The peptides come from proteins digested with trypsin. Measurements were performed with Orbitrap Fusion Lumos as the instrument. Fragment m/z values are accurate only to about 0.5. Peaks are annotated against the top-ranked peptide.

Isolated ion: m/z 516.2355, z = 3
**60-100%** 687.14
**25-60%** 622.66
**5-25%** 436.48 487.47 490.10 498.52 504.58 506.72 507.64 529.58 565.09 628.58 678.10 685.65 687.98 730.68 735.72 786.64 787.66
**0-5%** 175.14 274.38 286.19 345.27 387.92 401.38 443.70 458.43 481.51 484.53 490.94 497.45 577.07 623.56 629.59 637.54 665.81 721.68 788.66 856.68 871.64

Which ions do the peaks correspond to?
687.14	y11++ or b12++
622.66	y10++
436.48	y7++
565.09	y9++
678.10	y11-H2O++ or b12-H2O++
529.58	y8++
730.68	y12++
490.10	b5
387.92	y6++
274.38	y2
286.19	b3-H2O

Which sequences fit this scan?
SSEDAWPHSFEVR
Probability correct: 99%

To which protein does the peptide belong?
glucose-6-phosphate 1-epimerase (SELMODRAFT_267799, D8RUB1), residues 120 to 132; number of other genes with the same peptide: 1.

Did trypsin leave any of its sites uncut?
It has none.